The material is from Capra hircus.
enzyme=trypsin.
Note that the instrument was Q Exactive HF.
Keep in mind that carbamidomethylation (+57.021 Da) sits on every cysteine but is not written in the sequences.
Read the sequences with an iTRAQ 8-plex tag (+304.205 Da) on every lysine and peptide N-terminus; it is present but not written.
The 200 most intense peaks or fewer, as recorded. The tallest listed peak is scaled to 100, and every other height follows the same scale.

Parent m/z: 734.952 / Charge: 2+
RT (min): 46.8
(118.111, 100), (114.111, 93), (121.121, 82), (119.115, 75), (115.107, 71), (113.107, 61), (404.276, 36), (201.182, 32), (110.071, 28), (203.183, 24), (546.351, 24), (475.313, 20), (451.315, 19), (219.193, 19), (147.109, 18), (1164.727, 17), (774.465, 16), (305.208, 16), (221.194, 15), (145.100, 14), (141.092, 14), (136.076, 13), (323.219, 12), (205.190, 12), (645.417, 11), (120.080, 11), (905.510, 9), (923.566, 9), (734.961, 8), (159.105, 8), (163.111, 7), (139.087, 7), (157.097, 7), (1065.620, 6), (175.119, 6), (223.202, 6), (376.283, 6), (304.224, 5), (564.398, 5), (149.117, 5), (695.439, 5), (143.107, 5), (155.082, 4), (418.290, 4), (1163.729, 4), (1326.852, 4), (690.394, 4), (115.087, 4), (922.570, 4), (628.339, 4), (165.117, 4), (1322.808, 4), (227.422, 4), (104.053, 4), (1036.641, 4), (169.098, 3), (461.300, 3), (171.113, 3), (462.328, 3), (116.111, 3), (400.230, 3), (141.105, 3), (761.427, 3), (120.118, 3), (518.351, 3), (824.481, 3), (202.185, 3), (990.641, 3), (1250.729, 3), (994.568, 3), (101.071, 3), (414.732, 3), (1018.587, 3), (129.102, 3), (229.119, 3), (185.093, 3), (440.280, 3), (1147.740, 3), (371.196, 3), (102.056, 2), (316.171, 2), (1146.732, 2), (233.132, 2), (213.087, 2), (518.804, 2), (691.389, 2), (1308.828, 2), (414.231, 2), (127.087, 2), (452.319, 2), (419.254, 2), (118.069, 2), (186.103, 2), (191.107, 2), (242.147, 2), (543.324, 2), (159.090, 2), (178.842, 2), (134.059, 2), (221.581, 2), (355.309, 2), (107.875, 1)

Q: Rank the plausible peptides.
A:
* VAAVEMLK (99%)

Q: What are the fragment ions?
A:
- y1, 451.315
- y2, 564.398
- y3, 695.439
- y4, 824.481
- y6, 994.568
- y7, 1065.620
- b1, 404.276
- b2, 475.313
- b3, 546.351
- b4, 645.417
- b5, 774.465
- b6, 905.510
- b7, 1018.587
- a1, 376.283
- a3, 518.351
- int AAV, 242.147
- immonium E, 102.056
- immonium M, 104.053
- cleaved tag, 305.208
- reporter, 113.107
- reporter, 114.111
- reporter, 115.107
- reporter, 116.111
- reporter, 118.111
- reporter, 119.115
- reporter, 120.118
- reporter, 121.121
- y1 isotope, 452.319

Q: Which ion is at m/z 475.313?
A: m/z 475.313: b2, the first 2 residues (VA), charge 1+.

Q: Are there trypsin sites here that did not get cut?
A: It has none.

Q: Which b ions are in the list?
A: b1, b2, b3, b4, b5, b6 and b7.